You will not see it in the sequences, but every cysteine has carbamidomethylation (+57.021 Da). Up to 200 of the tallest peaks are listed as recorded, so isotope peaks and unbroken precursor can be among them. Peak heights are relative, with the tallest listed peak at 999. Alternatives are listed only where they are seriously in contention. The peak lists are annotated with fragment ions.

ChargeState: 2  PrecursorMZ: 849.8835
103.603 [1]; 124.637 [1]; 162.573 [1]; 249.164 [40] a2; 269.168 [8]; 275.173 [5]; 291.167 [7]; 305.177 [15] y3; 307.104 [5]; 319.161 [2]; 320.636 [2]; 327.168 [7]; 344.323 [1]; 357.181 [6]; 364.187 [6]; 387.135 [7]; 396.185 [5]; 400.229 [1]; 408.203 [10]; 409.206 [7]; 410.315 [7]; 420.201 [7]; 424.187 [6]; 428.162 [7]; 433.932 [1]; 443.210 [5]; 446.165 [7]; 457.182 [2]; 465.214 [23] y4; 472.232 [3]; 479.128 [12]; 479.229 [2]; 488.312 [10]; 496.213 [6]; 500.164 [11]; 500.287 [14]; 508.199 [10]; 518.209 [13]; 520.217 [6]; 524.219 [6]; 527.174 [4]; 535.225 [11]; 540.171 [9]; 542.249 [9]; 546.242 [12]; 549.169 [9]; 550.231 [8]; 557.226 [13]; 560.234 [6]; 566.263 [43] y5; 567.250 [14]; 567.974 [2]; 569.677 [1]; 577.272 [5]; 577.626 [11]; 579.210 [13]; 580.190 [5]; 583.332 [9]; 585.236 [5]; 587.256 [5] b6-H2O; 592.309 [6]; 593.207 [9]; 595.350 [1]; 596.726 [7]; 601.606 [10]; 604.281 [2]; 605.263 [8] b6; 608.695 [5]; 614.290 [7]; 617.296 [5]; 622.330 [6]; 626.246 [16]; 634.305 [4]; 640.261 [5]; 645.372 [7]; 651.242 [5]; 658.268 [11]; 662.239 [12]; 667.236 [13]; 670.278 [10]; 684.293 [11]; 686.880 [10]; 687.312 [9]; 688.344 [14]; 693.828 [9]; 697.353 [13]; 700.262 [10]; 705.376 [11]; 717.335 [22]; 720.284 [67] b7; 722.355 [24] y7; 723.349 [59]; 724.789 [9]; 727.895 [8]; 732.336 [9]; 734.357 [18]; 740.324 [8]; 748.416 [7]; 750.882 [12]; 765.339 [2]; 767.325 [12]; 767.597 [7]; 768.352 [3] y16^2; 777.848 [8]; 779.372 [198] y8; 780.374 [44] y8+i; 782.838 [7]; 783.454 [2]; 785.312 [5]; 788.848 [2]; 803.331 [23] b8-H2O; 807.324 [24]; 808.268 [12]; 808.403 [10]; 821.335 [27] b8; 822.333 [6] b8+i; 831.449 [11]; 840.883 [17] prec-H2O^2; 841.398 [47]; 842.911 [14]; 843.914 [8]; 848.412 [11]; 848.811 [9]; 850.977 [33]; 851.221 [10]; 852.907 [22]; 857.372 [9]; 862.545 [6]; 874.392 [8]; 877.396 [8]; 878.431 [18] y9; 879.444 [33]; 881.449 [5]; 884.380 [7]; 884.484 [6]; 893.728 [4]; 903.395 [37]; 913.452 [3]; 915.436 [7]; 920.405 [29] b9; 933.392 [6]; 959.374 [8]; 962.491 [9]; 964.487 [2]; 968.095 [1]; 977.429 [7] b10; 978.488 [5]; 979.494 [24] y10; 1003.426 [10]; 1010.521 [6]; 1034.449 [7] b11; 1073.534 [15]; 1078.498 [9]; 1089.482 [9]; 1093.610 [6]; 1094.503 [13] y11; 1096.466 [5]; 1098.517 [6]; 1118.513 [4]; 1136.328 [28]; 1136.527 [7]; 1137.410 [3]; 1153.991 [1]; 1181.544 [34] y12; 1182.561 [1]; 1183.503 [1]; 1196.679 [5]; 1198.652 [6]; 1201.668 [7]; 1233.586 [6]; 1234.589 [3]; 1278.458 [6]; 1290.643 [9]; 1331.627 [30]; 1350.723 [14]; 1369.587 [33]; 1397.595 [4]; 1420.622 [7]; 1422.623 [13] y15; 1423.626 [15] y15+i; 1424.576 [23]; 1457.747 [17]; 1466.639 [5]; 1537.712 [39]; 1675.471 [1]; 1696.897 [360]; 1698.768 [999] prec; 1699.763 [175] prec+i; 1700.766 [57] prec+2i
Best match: YIN[-17.0265]GSSDTVGGVTCASK
Confidence: 70%
Neutral mass: 1697.752 Da

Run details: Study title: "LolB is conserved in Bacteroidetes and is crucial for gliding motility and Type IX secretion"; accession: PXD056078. The biological source of the sample is Flavobacterium johnsoniae. The digesting enzyme was trypsin. The instrument was timsTOF Pro.